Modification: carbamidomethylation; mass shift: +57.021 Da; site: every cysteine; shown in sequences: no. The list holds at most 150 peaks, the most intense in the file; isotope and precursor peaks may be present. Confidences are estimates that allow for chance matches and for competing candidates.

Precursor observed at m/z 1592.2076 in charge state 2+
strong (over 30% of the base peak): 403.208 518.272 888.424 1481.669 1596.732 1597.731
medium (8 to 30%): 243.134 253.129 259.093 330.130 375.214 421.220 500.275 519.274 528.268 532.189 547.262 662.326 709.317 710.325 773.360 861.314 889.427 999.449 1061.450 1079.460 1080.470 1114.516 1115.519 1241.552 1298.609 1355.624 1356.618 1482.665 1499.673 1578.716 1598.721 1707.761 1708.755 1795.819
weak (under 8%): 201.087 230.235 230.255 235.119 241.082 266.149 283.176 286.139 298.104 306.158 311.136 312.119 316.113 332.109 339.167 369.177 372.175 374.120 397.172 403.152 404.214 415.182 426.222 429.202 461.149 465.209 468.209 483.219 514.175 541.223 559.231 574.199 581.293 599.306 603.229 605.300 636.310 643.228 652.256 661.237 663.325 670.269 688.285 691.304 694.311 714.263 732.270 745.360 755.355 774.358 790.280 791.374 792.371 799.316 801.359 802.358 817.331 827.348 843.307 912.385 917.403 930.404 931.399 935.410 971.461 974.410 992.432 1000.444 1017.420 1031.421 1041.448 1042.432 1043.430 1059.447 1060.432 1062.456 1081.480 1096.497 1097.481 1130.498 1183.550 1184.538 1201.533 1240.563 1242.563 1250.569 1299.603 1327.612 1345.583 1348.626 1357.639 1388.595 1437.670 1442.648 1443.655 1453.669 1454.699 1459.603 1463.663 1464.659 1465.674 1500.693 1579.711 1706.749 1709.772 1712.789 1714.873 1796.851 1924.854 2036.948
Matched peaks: 253.129 y2, 421.220 y4, 518.272 y5, 605.300 y6, 662.326 y7, 791.374 y8, 888.424 y9, 1114.516 y11, 1201.533 y12, 1298.609 y13, 1355.624 y14, 1442.648 y15, 1499.673 y16, 1596.732 y17, 1795.819 y19, 1924.854 y20, 243.134 b2, 372.175 b3, 429.202 b4, 528.268 b5, 599.306 b6, 801.359 b8, 930.404 b9, 1059.447 b10, 1130.498 b11, 1459.603 b14, 235.119 y2-H2O, 306.158 y3-H2O, 403.208 y4-H2O, 773.360 y8-H2O, 999.449 y10-H2O, 1096.497 y11-H2O, 1183.550 y12-H2O, 1481.669 y16-H2O, 1578.716 y17-H2O, 1706.749 y18-H2O, 1707.761 y18-NH3, 581.293 b6-H2O, 912.385 b9-H2O, 1041.448 b10-H2O, 500.275 a5, 201.087 internal EA, 241.082 internal EE-H2O, 259.093 internal EE, 266.149 internal PPA, 286.139 internal EGV, 298.104 internal EEG-H2O, 312.119 internal EEA-H2O, 316.113 internal EEG, 330.130 internal EEA, 332.109 internal SDE, 339.167 internal GPSP, 374.120 internal DEE, 415.182 internal EEGV, 461.149 internal SDEE, 468.209 internal PEGSP, 483.219 internal PGSGPS, 404.214 y4-H2O iso1, 519.274 y5 iso1, 663.325 y7 iso1, 774.358 y8-H2O iso1, 792.371 y8 iso1, 802.358 b8 iso1, 889.427 y9 iso1, 931.399 b9 iso1, 1000.444 y10-H2O iso1, 1115.519 y11 iso1, 1299.603 y13 iso1, 1356.618 y14 iso1, 1443.655 y15 iso1, 1482.665 y16-H2O iso1, 1579.711 y17-H2O iso1, 1597.731 y17 iso1, 1598.721 y17 iso2, 1708.755 y18-NH3 iso1, 1709.772 y18-NH3 iso2
Putative peptide: LEEGVASDEEAEEAQPGSGPSPEPEGSPPAHP (99%)
PTMs: none; Explained intensity: 71%; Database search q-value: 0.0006; Protein: Myosin-14 (MYH14, Q7Z406); Organism: Homo sapiens; Order not fixed by the main ion series: L1-E2, S7-D8, P22-E23, P29-A30, H31-P32

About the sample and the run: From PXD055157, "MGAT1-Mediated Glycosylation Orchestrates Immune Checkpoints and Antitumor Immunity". The sample was obtained from Homo sapiens. The sample: strain: MDA-MB-468; material: cell lysate; extract: anti-Flag immunopurification, on-bead digest. Digestion enzyme: trypsin. The measurements used Q Exactive Plus as the mass spectrometer and HCD for fragmentation.